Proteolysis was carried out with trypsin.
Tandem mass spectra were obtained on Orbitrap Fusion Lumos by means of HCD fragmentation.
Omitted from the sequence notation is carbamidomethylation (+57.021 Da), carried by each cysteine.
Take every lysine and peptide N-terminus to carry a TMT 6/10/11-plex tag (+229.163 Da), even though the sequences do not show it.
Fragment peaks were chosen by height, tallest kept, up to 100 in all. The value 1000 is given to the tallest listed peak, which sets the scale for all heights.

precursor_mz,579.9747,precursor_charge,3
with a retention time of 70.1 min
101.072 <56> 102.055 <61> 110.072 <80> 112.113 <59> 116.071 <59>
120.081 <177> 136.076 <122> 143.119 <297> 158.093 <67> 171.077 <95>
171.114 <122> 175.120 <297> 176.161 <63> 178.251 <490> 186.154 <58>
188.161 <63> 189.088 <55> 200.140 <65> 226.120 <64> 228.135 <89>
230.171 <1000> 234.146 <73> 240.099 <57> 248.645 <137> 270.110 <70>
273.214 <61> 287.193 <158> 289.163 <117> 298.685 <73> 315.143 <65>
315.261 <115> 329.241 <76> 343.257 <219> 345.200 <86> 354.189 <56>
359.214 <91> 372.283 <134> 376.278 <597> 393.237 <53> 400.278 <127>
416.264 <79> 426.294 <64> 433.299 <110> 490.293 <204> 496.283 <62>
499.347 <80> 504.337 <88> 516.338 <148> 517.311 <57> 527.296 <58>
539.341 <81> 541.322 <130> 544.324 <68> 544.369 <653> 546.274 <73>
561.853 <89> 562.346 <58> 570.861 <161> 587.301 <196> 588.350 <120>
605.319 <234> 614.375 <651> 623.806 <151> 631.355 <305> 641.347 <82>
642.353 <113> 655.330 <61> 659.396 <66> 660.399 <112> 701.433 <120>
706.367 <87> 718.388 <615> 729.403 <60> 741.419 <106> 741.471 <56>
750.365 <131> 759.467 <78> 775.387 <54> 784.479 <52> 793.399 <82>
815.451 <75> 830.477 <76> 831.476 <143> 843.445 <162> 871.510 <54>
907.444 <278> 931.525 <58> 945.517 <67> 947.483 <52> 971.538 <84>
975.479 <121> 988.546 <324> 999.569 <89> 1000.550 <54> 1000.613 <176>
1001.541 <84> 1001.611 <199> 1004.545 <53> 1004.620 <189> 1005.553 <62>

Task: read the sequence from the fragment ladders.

The precursor, m/z 579.9747 with charge state 3+, has neutral mass 1736.902 Da.

Series: y; read from: C-terminus; start: water plus a proton (19.018):
y1 175.120: +156.102 = R
y3 416.264: +241.144 = a gap that could be L/I + Q
y4 544.324: +128.060 = Q
y5 631.355: +87.031 = S
y6 718.388: +87.033 = S
y7 831.476: +113.088 = L/I
y8 945.517: +114.041 = N
The last y ion falls 792.39 short of MH+, which corresponds to an unresolved gap

For the b series, read from the N-terminus and start from a proton (1.007):
b1 343.257: +342.250 = L/I with the terminal +229.16
b2 490.293: +147.036 = M(+15.99)
b3 605.319: +115.026 = D
b4 706.367: +101.048 = T
b5 793.399: +87.032 = S
b6 907.444: +114.045 = N

Putting the steps together: LM(ox)DTSNLSSQ{241.144}R. This is not a full sequence. Any L could be I.

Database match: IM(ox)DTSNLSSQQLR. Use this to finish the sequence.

241.144: QL, 241.143 by calculation
The peptide's calculated mass is 1736.893 Da.

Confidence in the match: 99%
Peak identities: cleaved tag (230.171), y6 (718.388), y5 (631.355), y1 (175.120), b6 (907.444), b3 (605.319), b1 (343.257), b2 (490.293), b6-CH4SO (843.445), y7 (831.476), b3-CH4SO (541.322), a1 (315.261), b4 (706.367), b5 (793.399), y3 (416.264), y4 (544.324), y1-NH3 (158.093), y8 (945.517), b2-CH4SO (426.294), b5-CH4SO (729.403), y4-NH3 (527.296), imm(Q) (101.072), b5-H2O (775.387)